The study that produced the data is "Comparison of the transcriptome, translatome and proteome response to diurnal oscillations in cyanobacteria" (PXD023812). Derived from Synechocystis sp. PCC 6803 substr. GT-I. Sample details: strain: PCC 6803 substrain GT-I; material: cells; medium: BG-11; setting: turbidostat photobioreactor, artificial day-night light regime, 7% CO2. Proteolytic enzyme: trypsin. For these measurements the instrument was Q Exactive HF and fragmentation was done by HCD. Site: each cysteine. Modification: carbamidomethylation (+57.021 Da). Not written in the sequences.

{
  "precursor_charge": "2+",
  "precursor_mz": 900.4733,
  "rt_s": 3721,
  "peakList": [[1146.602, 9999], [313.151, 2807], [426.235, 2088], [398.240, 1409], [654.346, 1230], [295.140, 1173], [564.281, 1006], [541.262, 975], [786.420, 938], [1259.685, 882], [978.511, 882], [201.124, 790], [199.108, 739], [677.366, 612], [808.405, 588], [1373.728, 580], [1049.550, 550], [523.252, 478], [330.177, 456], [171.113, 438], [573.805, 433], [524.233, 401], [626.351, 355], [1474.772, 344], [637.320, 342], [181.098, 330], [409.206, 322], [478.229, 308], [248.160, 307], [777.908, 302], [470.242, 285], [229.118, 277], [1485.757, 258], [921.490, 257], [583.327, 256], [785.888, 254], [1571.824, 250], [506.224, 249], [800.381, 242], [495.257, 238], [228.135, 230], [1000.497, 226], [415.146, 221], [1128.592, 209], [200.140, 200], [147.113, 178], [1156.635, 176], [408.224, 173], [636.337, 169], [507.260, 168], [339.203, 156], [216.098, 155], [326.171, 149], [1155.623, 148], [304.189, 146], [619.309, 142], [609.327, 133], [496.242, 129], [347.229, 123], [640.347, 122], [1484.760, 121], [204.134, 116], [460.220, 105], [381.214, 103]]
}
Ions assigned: {"y_1 +K": 147.113, "y_2 +T": 248.160, "y_3 +V": 347.229, "y_4 +C": 507.260, "y_5 +G": 564.281, "y_6 +L": 677.366, "y_7 +M": 808.405, "y_8 +L": 921.490, "y_9 +G": 978.511, "y_10 +A": 1049.550, "y_11 +P": 1146.602, "y_11++": 573.805, "y_12 +L": 1259.685, "y_13 +N": 1373.728, "y_14 +T": 1474.772, "y_15 +P": 1571.824, "y_15++": 786.420, "b_2 +DL": 229.118, "b_3 +P": 326.171, "b_5 +TN": 541.262, "b_6 +L": 654.346, "y_11-H2O": 1128.592, "y_15-NH3++": 777.908, "b_4-H2O": 409.206, "b_5-H2O": 523.252, "b_5-NH3": 524.233, "b_6-H2O": 636.337, "b_6-NH3": 637.320, "a_2": 201.124, "a_6": 626.351, "internal GL": 171.113, "internal PT-H2O": 181.098, "internal PT": 199.108, "internal NL-CO": 200.140, "internal TN": 216.098, "internal NL": 228.135, "internal PTN-H2O": 295.140, "internal PTN": 313.151, "internal LPAG": 339.203, "internal LPTN": 426.235, "internal PAGLM": 470.242, "internal PAGLML": 583.327}
Suggested sequence: DLPTNLPAGLMLGCVTK (99%)
Calculated mass: 1798.9321 Da
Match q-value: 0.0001
Protein: Porphobilinogen deaminase (hemC, P73660)
Species: Synechocystis sp.
Residues whose order the peaks leave open: D1-L2